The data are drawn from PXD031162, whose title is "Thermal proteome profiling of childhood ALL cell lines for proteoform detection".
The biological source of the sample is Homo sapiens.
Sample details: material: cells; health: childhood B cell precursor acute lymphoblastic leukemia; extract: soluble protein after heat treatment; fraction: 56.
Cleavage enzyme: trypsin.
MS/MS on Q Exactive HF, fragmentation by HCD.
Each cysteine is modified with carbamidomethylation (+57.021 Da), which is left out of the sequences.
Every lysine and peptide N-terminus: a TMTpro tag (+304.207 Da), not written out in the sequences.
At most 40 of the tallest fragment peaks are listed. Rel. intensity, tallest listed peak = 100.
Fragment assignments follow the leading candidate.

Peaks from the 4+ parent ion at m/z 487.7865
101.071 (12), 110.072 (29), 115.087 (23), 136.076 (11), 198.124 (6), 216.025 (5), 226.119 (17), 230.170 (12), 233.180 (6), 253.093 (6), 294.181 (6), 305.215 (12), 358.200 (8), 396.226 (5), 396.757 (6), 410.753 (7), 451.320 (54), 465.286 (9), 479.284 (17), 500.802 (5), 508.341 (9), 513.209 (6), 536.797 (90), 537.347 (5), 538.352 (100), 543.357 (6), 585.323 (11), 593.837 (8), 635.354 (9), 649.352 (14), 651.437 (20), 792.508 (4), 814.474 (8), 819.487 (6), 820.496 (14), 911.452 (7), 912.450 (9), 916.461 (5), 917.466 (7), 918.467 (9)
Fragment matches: y(1) 451.320 | y(2) 538.352 | y(3) 651.437 | b(4) 820.496 | b(4)++ 410.753 | b(5)++ 479.284 | b(6)++ 536.797 | b(6)+++ 358.200 | b(7)++ 585.323 | b(8)++ 649.352 | b(2)-NH3 543.357 | a(4) 792.508 | int. PQ-CO 198.124 | int. PQ 226.119 | int. HD 253.093 | int. PYHD 513.209 | Q immonium 101.071 | H immonium 110.072 | Y immonium 136.076 | cleaved tag 305.215
Possible identities:
1) RVPYHDPQISK 0.99
PTMs: only the fixed ones
Explained intensity: 74%
Backbone bonds with an ion: 7 of 10
From protein: Nuclear protein MDM1 (MDM1, Q8TC05)
Position in protein: 57-67
Measured neutral mass: 1947.117 Da